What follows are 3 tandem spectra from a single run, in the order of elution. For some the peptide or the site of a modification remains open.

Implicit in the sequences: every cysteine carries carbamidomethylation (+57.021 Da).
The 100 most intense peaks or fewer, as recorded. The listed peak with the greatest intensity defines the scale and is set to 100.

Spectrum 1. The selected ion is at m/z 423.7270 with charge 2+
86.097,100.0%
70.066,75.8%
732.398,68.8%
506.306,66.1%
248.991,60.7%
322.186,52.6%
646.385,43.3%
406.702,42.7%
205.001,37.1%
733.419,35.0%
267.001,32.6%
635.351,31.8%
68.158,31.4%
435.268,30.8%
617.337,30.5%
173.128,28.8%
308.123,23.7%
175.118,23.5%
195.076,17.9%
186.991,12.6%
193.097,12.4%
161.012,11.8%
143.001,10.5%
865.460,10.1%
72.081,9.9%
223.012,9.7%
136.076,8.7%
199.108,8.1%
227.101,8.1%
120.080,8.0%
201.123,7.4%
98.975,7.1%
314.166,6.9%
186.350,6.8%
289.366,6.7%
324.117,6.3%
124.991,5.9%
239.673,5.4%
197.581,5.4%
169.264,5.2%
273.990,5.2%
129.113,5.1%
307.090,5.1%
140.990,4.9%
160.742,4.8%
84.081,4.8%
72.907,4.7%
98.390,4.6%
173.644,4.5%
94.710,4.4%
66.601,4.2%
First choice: NPEAIFR
Probability correct: 98%
PTMs: none
Elemental formula: C38H59N11O11
Matched intensity: 50%
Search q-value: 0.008
Order taken from the database: none
Annotated peaks: Imm-L/I 86.097, Imm-P 70.066, y6 732.398, y4 506.306, y2 322.186, y5 635.351, y3 435.268, y5-H2O 617.337, y1 175.118, b2-NH3 195.076, int(PE-CO) 199.108, int(PE) 227.101, Imm-F 120.080, b3-NH3 324.117, Imm-R 129.113

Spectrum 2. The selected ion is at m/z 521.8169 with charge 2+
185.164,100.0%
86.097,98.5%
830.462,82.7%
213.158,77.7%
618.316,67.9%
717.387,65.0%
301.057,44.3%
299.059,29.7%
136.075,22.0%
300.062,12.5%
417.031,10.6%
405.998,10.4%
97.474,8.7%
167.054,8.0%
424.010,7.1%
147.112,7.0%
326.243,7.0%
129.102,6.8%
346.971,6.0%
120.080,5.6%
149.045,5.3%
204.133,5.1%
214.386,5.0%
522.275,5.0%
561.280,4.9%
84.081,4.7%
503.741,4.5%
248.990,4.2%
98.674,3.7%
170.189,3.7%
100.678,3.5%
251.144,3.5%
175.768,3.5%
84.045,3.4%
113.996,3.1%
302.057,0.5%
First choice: LVIVGNSGVGK
Probability correct: 80%
Annotated peaks: a2 185.164, Imm-L/I 86.097, y9 830.462, b2 213.158, y7 618.316, y8 717.387, y1 147.112, b3 326.243, y1-H2O 129.102, y2 204.133, Imm-K-NH3 84.081

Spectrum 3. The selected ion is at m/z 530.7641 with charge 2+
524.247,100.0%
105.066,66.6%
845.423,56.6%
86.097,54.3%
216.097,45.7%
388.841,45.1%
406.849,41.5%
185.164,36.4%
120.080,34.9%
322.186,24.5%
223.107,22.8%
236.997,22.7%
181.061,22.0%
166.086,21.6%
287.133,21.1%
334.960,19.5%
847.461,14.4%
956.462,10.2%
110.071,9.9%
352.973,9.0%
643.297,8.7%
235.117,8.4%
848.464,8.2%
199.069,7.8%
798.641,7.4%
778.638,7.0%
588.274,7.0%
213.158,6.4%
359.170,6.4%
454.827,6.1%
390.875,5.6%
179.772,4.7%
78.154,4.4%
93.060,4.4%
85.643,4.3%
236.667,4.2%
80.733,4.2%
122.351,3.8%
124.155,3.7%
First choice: no confident match

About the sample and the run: This sample is of Paramecium tetraurelia origin. The study asks how the Paramecium PiggyMac (Pgm) domesticated transposase and its PgmL partners are targeted during programmed DNA elimination. Proximity labelling proteomes of Pgm and PgmL4a revealed condensin I subunits, and immunoprecipitations of a developmental condensin tested its physical links to the cleavage machinery. The sample was digested using trypsin. These spectra were measured on timsTOF Pro 2.